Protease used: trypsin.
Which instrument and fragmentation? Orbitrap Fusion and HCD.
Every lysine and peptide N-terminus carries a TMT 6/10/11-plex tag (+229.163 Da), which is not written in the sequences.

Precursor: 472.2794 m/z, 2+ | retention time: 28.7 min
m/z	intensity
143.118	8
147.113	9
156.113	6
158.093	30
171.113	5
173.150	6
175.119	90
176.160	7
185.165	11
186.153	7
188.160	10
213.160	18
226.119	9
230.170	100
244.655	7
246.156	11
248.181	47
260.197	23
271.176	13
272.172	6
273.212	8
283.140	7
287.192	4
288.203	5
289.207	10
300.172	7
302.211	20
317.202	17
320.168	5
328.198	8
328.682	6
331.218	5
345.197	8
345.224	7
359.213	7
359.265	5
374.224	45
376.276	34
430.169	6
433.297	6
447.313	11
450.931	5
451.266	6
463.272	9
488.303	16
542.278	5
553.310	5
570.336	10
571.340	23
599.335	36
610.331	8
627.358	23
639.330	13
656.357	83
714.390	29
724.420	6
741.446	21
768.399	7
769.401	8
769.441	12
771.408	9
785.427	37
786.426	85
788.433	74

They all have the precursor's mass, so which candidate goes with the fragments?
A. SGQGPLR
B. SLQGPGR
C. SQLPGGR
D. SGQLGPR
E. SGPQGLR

E - SGPQGLR. Totals of matched b and y ions: 8 for A, 4 for B, 4 for C, 7 for D and 10 for E.

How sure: good
Fragment matches: 230.170 tag ion, 175.119 y1, 656.357 b5, 374.224 b2, 599.335 b4, 158.093 y1-NH3, 627.358 y6, 571.340 a4, 741.446 a6, 317.202 b1, 271.176 y2-NH3, 639.330 b5-NH3, 769.441 b6, 570.336 y5, 289.207 a1, 463.272 parent-H2O^2, 610.331 y6-NH3, 328.198 y3-NH3, 345.224 y3, 283.140 int GPQ, 288.203 y2, 553.310 y5-NH3